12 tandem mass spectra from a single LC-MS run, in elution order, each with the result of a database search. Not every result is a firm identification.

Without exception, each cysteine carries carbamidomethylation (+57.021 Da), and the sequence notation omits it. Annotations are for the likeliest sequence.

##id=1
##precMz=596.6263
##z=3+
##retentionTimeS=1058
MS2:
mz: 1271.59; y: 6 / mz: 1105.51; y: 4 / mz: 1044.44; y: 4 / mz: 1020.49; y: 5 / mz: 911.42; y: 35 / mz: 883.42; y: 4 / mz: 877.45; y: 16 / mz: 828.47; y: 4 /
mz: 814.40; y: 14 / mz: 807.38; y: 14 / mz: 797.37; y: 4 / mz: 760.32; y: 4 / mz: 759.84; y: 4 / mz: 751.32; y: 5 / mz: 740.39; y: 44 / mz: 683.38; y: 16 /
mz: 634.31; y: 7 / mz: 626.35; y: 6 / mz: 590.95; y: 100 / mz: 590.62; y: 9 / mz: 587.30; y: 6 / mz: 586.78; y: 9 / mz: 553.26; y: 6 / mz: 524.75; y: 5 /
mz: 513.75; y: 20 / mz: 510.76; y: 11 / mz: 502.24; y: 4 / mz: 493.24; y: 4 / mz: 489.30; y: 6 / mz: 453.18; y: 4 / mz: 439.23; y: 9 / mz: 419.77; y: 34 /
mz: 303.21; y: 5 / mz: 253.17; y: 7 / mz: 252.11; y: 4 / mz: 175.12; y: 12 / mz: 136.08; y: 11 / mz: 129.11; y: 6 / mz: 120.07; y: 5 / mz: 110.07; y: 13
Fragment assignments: 175.12 (y(1) +R) | 303.21 (y(2) +K) | 489.30 (y(3) +W) | 626.35 (y(4) +H) | 683.38 (y(5) +G) | 740.39 (y(6) +G) | 877.45 (y(7) +H) | 439.23 (y(7)++) | 759.84 (y(12)++) | 634.31 (b(5)) | 797.37 (b(6) +Y) | 911.42 (b(7) +N) | 524.75 (b(8)++ +H) | 1105.51 (b(9) +G) | 553.26 (b(9)++) | 807.38 (b(13)++) | 751.32 (y(12)-NH3++) | 253.17 (b(2)-NH3) | 883.42 (a(7)) | 590.62 (prec-H2O+++) | 590.95 (prec-NH3+++) | 252.11 (internal NH) | 110.07 (imm. H) | 136.08 (imm. Y)
Match: IRFGCYNHGGHWKR
Confidence: secure, 99%

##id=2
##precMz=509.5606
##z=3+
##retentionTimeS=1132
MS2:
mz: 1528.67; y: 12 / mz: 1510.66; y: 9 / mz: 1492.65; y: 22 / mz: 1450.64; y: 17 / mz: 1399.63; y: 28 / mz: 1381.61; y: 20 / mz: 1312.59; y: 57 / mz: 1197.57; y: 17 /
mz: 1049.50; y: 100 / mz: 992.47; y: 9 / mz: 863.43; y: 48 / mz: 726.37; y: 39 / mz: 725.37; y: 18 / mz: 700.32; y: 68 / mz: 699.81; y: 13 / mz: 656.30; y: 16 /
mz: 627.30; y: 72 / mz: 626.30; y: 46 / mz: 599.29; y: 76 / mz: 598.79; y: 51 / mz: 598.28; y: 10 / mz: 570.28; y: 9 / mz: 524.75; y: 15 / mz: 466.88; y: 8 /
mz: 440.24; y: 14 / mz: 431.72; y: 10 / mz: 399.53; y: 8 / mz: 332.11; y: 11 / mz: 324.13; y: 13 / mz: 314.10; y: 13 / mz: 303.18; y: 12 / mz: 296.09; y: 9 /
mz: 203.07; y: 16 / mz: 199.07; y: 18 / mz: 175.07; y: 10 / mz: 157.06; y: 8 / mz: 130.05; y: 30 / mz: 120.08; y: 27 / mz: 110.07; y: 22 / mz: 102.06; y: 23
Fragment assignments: 303.18 (y(3) +AGR) | 440.24 (y(4) +H) | 626.30 (y(6) +GE) | 725.37 (y(7) +V) | 431.72 (y(8)++ +H) | 524.75 (y(10)++ +GE) | 598.28 (y(11)++ +F) | 130.05 (b(1) +[Acetyl]-S) | 332.11 (b(3) +SD) | 199.07 (b(2)-H2O) | 314.10 (b(3)-H2O) | 102.06 (a(1)) | 324.13 (internal GEH) | 110.07 (imm. H) | 120.08 (imm. F)
Match: [Acetyl]-SSDFGEHVGEHAGR
Confidence: secure, 99%

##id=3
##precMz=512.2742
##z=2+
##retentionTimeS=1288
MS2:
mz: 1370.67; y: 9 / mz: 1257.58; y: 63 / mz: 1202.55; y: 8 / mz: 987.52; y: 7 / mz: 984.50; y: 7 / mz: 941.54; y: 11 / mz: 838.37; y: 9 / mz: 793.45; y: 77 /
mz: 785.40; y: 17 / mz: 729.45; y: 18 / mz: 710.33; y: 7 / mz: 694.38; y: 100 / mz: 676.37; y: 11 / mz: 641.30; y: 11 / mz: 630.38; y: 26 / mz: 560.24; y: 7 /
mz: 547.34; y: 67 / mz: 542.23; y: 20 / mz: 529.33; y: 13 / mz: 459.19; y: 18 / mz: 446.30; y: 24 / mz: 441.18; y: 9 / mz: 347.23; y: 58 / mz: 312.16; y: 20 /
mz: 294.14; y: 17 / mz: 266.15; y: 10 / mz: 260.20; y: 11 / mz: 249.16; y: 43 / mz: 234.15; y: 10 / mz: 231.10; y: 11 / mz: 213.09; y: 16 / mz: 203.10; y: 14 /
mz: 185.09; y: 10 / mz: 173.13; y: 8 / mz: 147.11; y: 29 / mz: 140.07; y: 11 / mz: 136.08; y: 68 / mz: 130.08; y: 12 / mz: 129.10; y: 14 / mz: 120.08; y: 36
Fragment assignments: 147.11 (y(1) +K) | 260.20 (y(2) +L) | 347.23 (y(3) +S) | 446.30 (y(4) +V) | 547.34 (y(5) +T) | 694.38 (y(6) +M[Oxidation]) | 793.45 (y(7) +V) | 231.10 (b(2) +ET) | 129.10 (y(1)-H2O) | 130.08 (y(1)-NH3) | 529.33 (y(5)-H2O) | 630.38 (y(6)-CH4SO) | 676.37 (y(6)-H2O) | 729.45 (y(7)-CH4SO) | 213.09 (b(2)-H2O) | 312.16 (b(3)-H2O) | 459.19 (b(4)-H2O) | 560.24 (b(5)-H2O) | 203.10 (a(2))
Match: ETVM[Oxidation]TVSLK
Confidence: secure, 99%

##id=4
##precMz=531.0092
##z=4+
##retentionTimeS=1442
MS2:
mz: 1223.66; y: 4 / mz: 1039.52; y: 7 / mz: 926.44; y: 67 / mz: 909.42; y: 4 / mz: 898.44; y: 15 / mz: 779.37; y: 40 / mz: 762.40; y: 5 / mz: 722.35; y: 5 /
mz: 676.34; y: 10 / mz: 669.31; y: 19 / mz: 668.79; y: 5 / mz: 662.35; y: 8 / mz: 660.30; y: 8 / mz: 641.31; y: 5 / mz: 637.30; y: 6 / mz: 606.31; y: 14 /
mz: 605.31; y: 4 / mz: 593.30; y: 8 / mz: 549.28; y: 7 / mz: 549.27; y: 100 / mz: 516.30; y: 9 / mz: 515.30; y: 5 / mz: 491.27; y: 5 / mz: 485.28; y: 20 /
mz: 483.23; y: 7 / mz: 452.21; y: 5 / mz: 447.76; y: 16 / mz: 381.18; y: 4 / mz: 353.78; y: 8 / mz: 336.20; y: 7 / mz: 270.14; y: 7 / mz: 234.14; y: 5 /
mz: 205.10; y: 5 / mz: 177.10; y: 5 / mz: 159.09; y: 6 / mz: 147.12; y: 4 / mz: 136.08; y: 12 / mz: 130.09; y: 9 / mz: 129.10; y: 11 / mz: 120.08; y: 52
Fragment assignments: 147.12 (y(1) +K) | 234.14 (y(2) +S) | 606.31 (y(6)) | 336.20 (b(3) +VVH) | 637.30 (b(6) +GDE) | 660.30 (b(11)++) | 129.10 (y(1)-H2O) | 130.09 (y(1)-NH3) | 120.08 (imm. F) | 136.08 (imm. Y)
Match: VVHGDEFEYKDPVDGSISK
Confidence: probable, 90%

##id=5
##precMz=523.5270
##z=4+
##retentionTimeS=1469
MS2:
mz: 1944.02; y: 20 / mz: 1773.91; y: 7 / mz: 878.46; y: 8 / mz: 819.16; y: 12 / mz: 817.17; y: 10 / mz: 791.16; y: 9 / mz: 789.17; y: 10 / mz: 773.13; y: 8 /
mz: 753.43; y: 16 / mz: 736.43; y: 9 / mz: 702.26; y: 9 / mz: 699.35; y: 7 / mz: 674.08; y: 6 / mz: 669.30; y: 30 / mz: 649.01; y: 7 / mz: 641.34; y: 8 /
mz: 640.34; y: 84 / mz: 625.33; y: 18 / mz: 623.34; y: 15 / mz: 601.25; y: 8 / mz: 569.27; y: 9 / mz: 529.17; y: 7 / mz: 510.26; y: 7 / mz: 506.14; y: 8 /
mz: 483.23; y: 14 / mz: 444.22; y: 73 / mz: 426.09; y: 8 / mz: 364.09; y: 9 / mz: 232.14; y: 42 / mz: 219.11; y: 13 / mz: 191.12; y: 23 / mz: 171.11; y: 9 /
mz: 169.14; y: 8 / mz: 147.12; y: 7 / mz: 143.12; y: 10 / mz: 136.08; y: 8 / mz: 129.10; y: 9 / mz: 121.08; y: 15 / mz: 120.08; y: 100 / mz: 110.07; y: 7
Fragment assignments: 510.26 (y(4)) | 623.34 (y(5) +L) | 736.43 (y(6) +L) | 1773.91 (y(15)) | 1944.02 (y(17) +AV) | 219.11 (b(2) +FA) | 649.01 (b(17)+++) | 129.10 (y(1)-H2O) | 878.46 (y(15)-H2O++) | 191.12 (a(2)) | 110.07 (imm. H) | 120.08 (imm. F) | 121.08 (imm. F 13C)
Match: FAVAEHNKKENSLLEFSK
Confidence: probable, 90%

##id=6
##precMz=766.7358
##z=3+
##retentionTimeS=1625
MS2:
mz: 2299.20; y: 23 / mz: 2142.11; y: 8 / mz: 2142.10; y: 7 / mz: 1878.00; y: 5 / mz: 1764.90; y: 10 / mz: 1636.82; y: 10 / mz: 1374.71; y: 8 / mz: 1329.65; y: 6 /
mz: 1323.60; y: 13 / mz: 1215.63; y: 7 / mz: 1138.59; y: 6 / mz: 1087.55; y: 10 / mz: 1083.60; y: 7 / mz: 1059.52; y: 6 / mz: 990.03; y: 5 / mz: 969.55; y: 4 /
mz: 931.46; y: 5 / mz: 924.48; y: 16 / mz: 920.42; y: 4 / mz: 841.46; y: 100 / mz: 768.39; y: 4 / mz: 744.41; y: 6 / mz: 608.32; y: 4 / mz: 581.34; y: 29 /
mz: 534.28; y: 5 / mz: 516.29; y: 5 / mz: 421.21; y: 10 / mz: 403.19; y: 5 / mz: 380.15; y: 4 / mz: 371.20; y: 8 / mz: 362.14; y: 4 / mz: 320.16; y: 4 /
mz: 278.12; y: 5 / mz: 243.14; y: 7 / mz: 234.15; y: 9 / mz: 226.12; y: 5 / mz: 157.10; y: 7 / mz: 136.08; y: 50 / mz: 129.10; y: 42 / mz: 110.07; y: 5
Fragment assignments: 234.15 (y(2) +SK) | 371.20 (y(3) +H) | 581.34 (y(5) +PL) | 744.41 (y(6) +Y) | 841.46 (y(7) +P) | 969.55 (y(8) +K) | 1083.60 (y(9) +N) | 1374.71 (y(11) +YQ) | 1636.82 (y(13) +FD) | 1764.90 (y(14) +K) | 1878.00 (y(15) +L) | 990.03 (y(16)++ +T) | 2142.10 (y(17) +Y) | 157.10 (b(2) +GV) | 320.16 (b(3) +Y) | 421.21 (b(4) +T) | 534.28 (b(5) +L) | 924.48 (b(8) +KFD) | 1087.55 (b(9) +Y) | 608.32 (b(10)++ +Q) | 1329.65 (b(11) +N) | 403.19 (b(4)-H2O) | 516.29 (b(5)-H2O) | 129.10 (a(2)) | 243.14 (internal NK) | 110.07 (imm. H) | 136.08 (imm. Y)
Match: GVYTLKFDYQNKPYPLHSK
Confidence: secure, 99%

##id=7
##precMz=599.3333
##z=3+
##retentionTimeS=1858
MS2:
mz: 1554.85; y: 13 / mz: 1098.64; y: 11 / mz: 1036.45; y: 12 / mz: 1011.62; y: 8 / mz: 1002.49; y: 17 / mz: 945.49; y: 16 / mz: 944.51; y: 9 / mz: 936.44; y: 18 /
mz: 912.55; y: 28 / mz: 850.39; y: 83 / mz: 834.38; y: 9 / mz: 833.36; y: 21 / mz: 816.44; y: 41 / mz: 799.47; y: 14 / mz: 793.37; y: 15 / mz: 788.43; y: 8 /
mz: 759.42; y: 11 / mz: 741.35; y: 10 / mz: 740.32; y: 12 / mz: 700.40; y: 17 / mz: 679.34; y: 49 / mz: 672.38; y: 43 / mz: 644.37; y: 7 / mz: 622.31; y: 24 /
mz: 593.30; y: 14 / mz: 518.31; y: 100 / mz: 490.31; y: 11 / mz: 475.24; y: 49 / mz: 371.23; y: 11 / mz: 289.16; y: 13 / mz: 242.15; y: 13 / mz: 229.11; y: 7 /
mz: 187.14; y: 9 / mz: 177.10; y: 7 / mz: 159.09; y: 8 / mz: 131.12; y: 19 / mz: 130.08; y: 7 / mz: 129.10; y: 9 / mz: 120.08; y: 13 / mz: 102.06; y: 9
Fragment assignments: 700.40 (y(6)) | 799.47 (y(7) +V) | 912.55 (y(8) +I) | 1011.62 (y(9) +V) | 1098.64 (y(10) +S) | 1554.85 (y(14)) | 242.15 (b(2) +LQ) | 129.10 (y(1)-H2O) | 816.44 (b(15)-H2O++)
Match: LQDLNNSVIVHTLTTK
Confidence: probable, 90%

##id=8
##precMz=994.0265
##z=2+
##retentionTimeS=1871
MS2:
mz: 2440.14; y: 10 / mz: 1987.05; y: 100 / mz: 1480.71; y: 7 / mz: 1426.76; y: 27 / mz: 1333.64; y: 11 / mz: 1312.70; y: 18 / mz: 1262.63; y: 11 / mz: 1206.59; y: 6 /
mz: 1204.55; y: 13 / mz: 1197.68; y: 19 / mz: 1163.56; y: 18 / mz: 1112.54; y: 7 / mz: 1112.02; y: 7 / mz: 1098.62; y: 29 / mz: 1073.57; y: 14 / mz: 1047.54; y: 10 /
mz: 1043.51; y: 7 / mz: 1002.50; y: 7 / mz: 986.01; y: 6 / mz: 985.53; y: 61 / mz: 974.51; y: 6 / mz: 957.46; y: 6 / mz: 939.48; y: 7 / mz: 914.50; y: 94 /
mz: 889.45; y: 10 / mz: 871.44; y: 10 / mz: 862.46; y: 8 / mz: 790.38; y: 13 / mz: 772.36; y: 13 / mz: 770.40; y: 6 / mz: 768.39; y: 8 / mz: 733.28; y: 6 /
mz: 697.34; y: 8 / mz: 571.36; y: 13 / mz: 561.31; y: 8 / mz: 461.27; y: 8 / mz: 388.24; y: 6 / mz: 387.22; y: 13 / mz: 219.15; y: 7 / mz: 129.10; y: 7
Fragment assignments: 461.27 (y(4)) | 914.50 (y(8)) | 985.53 (y(9) +A) | 1098.62 (y(10) +L) | 1197.68 (y(11) +V) | 1312.70 (y(12) +D) | 1426.76 (y(13) +N) | 561.31 (b(6)) | 790.38 (b(8) +ND) | 889.45 (b(9) +V) | 1073.57 (b(11) +LA) | 129.10 (y(1)-H2O) | 862.46 (y(17)-NH3++) | 772.36 (b(8)-H2O) | 871.44 (b(9)-H2O) | 219.15 (a(2)) | 1987.05 (prec)
Match: VFGSGLNDVLAPQEVDKAK
Confidence: probable, 90%

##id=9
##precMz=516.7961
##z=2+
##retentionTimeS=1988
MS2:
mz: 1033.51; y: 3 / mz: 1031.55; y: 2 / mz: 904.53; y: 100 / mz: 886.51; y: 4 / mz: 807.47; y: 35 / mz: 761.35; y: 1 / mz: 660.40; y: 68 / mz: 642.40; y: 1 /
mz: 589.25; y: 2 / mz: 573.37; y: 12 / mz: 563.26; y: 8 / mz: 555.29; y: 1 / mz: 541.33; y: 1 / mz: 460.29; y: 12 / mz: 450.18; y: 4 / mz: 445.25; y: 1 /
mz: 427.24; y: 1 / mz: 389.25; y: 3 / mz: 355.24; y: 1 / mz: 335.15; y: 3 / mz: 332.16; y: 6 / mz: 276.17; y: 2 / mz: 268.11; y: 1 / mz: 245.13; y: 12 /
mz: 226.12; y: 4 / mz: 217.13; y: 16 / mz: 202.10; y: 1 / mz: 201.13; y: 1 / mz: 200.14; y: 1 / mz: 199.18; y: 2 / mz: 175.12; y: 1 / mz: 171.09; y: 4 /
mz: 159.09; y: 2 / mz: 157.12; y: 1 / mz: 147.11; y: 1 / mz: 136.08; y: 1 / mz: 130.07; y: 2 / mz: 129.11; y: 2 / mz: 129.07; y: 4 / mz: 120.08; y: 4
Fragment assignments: 175.12 (y(1) +R) | 276.17 (y(2) +T) | 389.25 (y(3) +L) | 460.29 (y(4) +A) | 573.37 (y(5) +L) | 660.40 (y(6) +S) | 807.47 (y(7) +F) | 904.53 (y(8) +P) | 129.07 (b(2) +GA) | 226.12 (b(3) +P) | 642.40 (y(6)-H2O) | 886.51 (y(8)-H2O) | 555.29 (b(6)-H2O) | 217.13 (internal PF-CO) | 245.13 (internal PF) | 332.16 (internal PFS) | 120.08 (imm. F)
Match: GAPFSLALTR
Confidence: secure, 99%

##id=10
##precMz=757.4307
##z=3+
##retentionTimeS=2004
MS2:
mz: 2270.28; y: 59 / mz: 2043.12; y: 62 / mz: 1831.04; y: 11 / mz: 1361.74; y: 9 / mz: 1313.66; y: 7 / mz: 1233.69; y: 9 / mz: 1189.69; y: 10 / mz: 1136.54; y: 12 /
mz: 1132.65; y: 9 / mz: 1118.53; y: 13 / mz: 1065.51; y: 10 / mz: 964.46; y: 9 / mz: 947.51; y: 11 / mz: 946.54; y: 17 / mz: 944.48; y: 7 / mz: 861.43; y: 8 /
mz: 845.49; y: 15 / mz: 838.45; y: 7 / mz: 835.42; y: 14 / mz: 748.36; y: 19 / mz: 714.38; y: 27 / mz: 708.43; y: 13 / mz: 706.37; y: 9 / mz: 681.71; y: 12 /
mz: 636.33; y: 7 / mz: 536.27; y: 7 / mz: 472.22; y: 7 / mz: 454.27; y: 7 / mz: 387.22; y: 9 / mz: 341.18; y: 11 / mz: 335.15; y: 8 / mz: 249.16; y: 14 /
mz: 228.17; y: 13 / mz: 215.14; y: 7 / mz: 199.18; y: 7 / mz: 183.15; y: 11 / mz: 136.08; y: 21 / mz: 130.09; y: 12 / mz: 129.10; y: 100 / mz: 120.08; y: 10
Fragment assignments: 708.43 (y(6)) | 845.49 (y(7) +H) | 946.54 (y(8) +T) | 1132.65 (y(10) +SV) | 1233.69 (y(11) +T) | 1361.74 (y(12) +Q) | 1831.04 (y(16)) | 2043.12 (y(18) +PD) | 681.71 (y(18)+++) | 228.17 (b(2) +KV) | 129.10 (y(1)-H2O) | 2270.28 (prec) | 341.18 (internal PDK) | 454.27 (internal PDKL) | 120.08 (imm. F)
Match: KVPDKLLDQTSVTHLFSITK
Confidence: probable, 90%

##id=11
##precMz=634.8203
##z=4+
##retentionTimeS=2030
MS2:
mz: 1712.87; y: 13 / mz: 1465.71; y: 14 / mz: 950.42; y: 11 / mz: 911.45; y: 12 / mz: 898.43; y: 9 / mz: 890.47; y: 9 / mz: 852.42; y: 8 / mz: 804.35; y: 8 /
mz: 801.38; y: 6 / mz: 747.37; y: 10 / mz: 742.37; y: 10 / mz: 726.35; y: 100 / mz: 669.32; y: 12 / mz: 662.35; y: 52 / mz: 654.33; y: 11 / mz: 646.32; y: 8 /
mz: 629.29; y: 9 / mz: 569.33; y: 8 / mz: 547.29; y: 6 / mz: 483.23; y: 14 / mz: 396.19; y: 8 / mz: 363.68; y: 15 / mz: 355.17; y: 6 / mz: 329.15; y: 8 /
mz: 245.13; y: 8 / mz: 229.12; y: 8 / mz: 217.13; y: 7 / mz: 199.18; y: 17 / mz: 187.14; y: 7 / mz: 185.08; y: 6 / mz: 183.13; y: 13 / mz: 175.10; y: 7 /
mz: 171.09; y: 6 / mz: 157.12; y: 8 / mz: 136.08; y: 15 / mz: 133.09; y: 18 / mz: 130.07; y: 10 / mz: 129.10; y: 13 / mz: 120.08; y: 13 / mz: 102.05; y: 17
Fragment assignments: 629.29 (y(5)) | 726.35 (y(6) +P) | 363.68 (y(6)++) | 911.45 (b(7)) | 569.33 (b(9)++ +LL) | 742.37 (b(13)++) | 129.10 (y(1)-H2O) | 662.35 (y(6)-CH4SO) | 355.17 (y(6)-NH3++) | 1465.71 (b(13)-H2O) | 102.05 (imm. E) | 120.08 (imm. F) | 136.08 (imm. Y)
Match: TKKQDFYLLDGSSVEVPFM[Oxidation]TSK
Confidence: uncertain, 60%

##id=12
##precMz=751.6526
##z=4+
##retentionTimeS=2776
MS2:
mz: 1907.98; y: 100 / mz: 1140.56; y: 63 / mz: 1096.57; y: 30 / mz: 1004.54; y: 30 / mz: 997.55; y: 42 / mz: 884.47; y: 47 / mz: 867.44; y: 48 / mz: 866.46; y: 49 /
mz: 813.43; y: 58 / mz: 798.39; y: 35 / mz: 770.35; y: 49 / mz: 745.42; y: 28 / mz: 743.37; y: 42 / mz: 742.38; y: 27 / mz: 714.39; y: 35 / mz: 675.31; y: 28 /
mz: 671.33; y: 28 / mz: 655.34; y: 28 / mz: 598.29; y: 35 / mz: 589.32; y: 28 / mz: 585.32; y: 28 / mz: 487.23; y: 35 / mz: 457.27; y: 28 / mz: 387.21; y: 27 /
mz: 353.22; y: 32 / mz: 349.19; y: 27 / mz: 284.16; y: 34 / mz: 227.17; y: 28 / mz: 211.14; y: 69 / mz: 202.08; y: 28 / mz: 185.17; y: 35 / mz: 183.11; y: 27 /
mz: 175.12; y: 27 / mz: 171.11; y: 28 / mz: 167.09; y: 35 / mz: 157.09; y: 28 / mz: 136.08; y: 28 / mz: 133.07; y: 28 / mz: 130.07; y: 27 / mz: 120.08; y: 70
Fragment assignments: 598.29 (y(5)) | 770.35 (y(7) +GD) | 1140.56 (y(10) +KLE) | 798.39 (y(14)++) | 1907.98 (y(17) +AIQ) | 742.38 (b(7)) | 813.43 (b(8) +A) | 884.47 (b(9) +A) | 997.55 (b(10) +L) | 866.46 (b(9)-H2O) | 867.44 (b(9)-NH3) | 714.39 (a(7)) | 387.21 (internal ILC)
Match: QVGILCAAALVAIQENIVKLEGDHENAK
Confidence: probable, 90%

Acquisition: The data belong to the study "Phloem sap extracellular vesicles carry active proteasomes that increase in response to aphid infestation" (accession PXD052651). The sample comes from Cucumis melo var. momordica. Phloem sap EVs purified, processed by automated SP3 on carboxylate magnetic beads, trypsin digested; nanoLC C18 60 min gradient on TripleTOF 6600plus, data-dependent acquisition. The protein sample was treated with trypsin for digestion. The instrument in this experiment was TripleTOF 5600.